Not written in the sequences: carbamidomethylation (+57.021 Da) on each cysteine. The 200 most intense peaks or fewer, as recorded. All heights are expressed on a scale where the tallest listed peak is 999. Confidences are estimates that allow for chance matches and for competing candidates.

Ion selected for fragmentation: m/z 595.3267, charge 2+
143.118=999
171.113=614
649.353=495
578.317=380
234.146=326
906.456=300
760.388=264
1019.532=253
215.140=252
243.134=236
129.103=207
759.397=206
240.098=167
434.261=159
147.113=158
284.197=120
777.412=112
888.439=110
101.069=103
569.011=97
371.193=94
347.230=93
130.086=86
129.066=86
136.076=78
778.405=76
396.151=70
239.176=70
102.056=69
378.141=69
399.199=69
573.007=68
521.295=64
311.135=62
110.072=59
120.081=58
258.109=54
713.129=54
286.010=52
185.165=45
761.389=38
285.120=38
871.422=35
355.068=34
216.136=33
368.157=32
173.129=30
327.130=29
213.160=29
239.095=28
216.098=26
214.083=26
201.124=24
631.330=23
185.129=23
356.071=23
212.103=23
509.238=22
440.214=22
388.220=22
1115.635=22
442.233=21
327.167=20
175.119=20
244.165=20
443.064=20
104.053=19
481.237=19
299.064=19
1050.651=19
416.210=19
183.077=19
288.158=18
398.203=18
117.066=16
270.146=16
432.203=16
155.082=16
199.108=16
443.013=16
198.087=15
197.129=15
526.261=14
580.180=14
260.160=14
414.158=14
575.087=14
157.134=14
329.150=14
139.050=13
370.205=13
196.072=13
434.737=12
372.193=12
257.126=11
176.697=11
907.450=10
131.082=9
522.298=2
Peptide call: AVLEQAGSSLSK
Estimated probability: 99%
Could also be: none found
Modified residues: none
Mass error: +3.2 ppm
Intensity explained: 77%
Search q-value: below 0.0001
Precursor neutral mass: 1188.639 Da
Matched peaks:
a2: 143.118
b2: 171.113
y7: 649.353
y6: 578.317
y2: 234.146
y9: 906.456
y8-NH3: 760.388
y10: 1019.532
int(LE-CO): 215.140
int(LE): 243.134
y1-H2O: 129.103
y8-H2O: 759.397
int(EQ-H2O): 240.098
y4: 434.261
y1: 147.113
b3: 284.197
y8: 777.412
y9-H2O: 888.439
int(LEQ): 371.193
y3: 347.230
y1-NH3: 130.086
int(AG): 129.066
imm. E: 102.056
y5: 521.295
int(EQ): 258.109
int(VL-CO): 185.165
y8-NH3+i: 761.389
y2-H2O: 216.136
int(SL-CO): 173.129
int(VL): 213.160
int(AGS): 216.098
int(SL): 201.124
int(LEQA): 442.233
int(SSL): 288.158
int(SSL-H2O): 270.146
int(AGS-H2O): 198.087
int(LEQ)+i: 372.193
int(QAG): 257.126
y5+i: 522.298

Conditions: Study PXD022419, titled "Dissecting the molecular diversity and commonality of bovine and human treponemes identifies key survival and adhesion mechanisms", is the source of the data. Experimental condition: material: cell pellet. The protein sample was treated with trypsin for digestion. The experiment used Q Exactive as its mass spectrometer.